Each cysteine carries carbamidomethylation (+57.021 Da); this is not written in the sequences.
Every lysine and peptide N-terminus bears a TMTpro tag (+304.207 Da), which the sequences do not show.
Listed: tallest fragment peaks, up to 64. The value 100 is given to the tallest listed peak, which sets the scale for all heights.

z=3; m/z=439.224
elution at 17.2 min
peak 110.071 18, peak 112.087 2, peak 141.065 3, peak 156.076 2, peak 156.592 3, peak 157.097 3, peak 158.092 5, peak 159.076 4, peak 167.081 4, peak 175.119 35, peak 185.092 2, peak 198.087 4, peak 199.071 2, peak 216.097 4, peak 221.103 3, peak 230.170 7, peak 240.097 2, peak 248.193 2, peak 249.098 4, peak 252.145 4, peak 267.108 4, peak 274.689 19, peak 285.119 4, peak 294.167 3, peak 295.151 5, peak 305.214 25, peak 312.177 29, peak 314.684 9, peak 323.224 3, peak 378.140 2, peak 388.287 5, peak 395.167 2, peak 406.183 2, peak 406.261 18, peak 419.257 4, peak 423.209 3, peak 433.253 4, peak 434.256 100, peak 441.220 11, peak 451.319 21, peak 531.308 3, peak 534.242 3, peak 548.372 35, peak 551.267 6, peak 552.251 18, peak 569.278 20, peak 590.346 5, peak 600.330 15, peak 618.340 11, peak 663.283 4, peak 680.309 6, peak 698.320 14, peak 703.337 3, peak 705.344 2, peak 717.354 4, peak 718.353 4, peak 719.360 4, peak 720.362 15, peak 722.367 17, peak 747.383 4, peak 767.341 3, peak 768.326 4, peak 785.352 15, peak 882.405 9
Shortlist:
* EPSEQEHR (secure)
Elemental formula: C48[13C]7H87N15[15N]2O20; Bonds covered: 7 of 7; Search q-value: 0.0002; Measured neutral mass: 1314.650 Da
Fragment annotation: 110.071 = imm H, 112.087 = imm R-NH3, 156.592 = y2++, 157.097 = internal PS-CO, 158.092 = y1-NH3, 167.081 = internal PS-H2O, 175.119 = y1, 185.092 = internal PS, 249.098 = internal EH-H2O, 267.108 = internal EH, 294.167 = y2-H2O, 295.151 = y2-NH3, 305.214 = whole tag, 312.177 = y2, 395.167 = internal QEH, 406.261 = a1, 423.209 = y3-H2O, 434.256 = b1, 441.220 = y3, 531.308 = b2, 551.267 = y4-H2O, 552.251 = y4-NH3, 569.278 = y4, 590.346 = a3, 600.330 = b3-H2O, 618.340 = b3, 680.309 = y5-H2O, 698.320 = y5, 747.383 = b4, 767.341 = y6-H2O, 768.326 = y6-NH3, 785.352 = y6, 882.405 = y7

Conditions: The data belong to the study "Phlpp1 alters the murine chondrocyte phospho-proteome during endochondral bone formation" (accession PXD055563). The analysed material came from Mus musculus. Conditions of this sample: material: chondrocytes; extract: total protein (unenriched); fraction: 03. Cleavage enzyme: trypsin. Instrument: Orbitrap Fusion Lumos.